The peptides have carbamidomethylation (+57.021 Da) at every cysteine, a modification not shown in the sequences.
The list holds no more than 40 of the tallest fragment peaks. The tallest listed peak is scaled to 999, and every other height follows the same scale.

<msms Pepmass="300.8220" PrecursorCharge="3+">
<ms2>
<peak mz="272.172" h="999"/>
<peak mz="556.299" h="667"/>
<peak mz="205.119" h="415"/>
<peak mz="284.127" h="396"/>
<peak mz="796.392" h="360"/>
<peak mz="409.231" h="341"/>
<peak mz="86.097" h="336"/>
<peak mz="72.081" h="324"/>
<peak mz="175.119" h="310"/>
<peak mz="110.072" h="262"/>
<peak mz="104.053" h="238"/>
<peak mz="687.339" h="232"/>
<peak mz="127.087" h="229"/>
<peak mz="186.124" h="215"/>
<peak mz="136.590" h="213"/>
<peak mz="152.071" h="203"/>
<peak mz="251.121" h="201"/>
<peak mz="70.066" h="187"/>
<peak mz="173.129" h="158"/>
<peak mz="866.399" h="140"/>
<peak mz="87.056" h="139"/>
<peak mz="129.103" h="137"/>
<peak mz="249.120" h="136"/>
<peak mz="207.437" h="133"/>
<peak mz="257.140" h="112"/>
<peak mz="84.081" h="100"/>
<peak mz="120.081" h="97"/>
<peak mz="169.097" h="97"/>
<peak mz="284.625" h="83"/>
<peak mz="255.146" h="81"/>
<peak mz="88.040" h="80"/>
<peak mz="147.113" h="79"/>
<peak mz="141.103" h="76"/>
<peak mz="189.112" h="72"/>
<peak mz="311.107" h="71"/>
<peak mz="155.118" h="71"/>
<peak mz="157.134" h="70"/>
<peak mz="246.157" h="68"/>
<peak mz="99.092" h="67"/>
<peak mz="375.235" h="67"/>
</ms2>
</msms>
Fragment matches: {"70.066": "imm P", "72.081": "imm V", "87.056": "a1", "104.053": "imm M", "110.072": "imm H", "120.081": "imm F", "136.590": "y2^2", "175.119": "y1", "186.124": "a2", "205.119": "y3^2", "255.146": "y2-17", "272.172": "y2", "409.231": "y3", "556.299": "y4", "687.339": "y5"}
Rank 1: NVMFHPR
Posterior probability: 0.99
Chemical formula: C40H61N13O9S
Share of listed intensity explained: 57%
Backbone bonds with an ion: 5 of 6
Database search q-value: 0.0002
From protein: T-complex protein 1 subunit gamma (SMACR_02519, A0A8S8ZL63)
Residues: 400-406
Measured neutral mass: 899.444 Da

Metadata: The material is from Sordaria macrospora. Mycelium ground in liquid nitrogen, lysed, SDS-denatured; biotinylated proteins enriched on Strep-Tactin Sepharose, short SDS-PAGE, in-gel trypsin digest, C18 StageTips; nanoLC C18 50 cm, Q Exactive HF, HCD, label-free quantification (MaxQuant). Experimental condition: material: mycelium; medium: Sordaria Westergaard's medium with 50 nM biotin and 40 mg/L arginine; time: 4 days growth; treatment: biotin boost 10 µM, 30 min; extract: biotin affinity purification (Strep-Tactin). Digestion enzyme: trypsin. The instrument was Q Exactive HF. The peak lists were processed by MaxQuant, which moves fragments of known charge to their 1+ m/z.